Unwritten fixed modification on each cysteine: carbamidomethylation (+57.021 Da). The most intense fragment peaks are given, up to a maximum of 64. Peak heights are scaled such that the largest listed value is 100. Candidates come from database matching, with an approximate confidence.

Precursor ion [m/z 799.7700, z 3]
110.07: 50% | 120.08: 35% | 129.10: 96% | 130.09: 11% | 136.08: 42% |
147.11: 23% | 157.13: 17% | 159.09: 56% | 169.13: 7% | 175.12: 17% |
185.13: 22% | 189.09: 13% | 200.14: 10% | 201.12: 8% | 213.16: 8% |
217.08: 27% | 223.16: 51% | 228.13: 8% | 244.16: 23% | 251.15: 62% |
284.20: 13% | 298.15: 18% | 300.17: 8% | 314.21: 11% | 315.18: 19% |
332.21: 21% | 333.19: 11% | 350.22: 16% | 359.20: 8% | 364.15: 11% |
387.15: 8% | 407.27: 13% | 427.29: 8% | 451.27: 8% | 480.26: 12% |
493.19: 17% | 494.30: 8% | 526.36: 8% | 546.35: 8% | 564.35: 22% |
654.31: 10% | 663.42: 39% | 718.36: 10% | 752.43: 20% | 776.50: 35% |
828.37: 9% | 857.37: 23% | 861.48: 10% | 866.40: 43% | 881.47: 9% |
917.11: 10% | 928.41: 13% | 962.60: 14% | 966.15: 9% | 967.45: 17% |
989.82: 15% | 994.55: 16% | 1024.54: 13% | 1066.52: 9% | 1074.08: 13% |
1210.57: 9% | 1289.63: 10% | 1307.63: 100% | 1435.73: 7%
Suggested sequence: HLVTLVLWKPGSVTPSSDFWK
Conf.: 99%
Modified residues: none; Elemental formula: C115H173N27O29; Theoretical neutral mass: 2396.2893 Da; Precursor mass error: -0.5 ppm; Bonds covered: 15 of 20; From protein: Single Ig IL-1-related receptor (Sigirr, Q9JLZ8); Protein positions: 280-300; Species: Mus musculus; Stretches of unproven order: H1-L2, G11-S12, P15-D18
Fragment assignments:
110.07: 50% imm H | 120.08: 35% imm F | 129.10: 96% y1-H2O | 130.09: 11% y1-NH3 | 136.08: 42% ? |
147.11: 23% y1 | 157.13: 17% ? | 159.09: 56% imm W | 169.13: 7% ? | 175.12: 17% ? |
185.13: 22% ? | 189.09: 13% ? | 200.14: 10% ? | 201.12: 8% int(VT) | 213.16: 8% int(LV) |
217.08: 27% ? | 223.16: 51% a2 | 228.13: 8% ? | 244.16: 23% ? | 251.15: 62% b2 |
284.20: 13% ? | 298.15: 18% ? | 300.17: 8% int(LW) | 314.21: 11% int(LVT) | 315.18: 19% y2-H2O |
332.21: 21% b6^2+ | 333.19: 11% y2 | 350.22: 16% b3 | 359.20: 8% ? | 364.15: 11% ? |
387.15: 8% int(PSSD) | 407.27: 13% ? | 427.29: 8% int(LVTL) | 451.27: 8% b4 | 480.26: 12% y3 |
493.19: 17% ? | 494.30: 8% ? | 526.36: 8% ? | 546.35: 8% b5-H2O | 564.35: 22% b5 |
654.31: 10% y12^2+ | 663.42: 39% b6 | 718.36: 10% y13^2+ | 752.43: 20% ? | 776.50: 35% b7 |
828.37: 9% ? | 857.37: 23% ? | 861.48: 10% ? | 866.40: 43% y7 | 881.47: 9% ? |
917.11: 10% ? | 928.41: 13% ? | 962.60: 14% ? | 966.15: 9% ? | 967.45: 17% y8 |
989.82: 15% ? | 994.55: 16% ? | 1024.54: 13% y18^2+ | 1066.52: 9% y9 | 1074.08: 13% y19^2+ |
1210.57: 9% y11 | 1289.63: 10% y12-H2O | 1307.63: 100% y12 | 1435.73: 7% y13

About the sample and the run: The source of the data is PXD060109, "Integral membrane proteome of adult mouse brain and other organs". The biological source of the sample is Mus musculus. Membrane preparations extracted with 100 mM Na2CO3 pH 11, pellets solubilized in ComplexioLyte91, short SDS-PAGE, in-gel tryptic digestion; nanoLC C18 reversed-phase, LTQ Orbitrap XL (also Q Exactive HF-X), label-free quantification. Sample conditions: genotype: wild type; material: kidney; extract: integral membrane fraction (carbonate-extracted); time: adult. Protein cleavage by trypsin.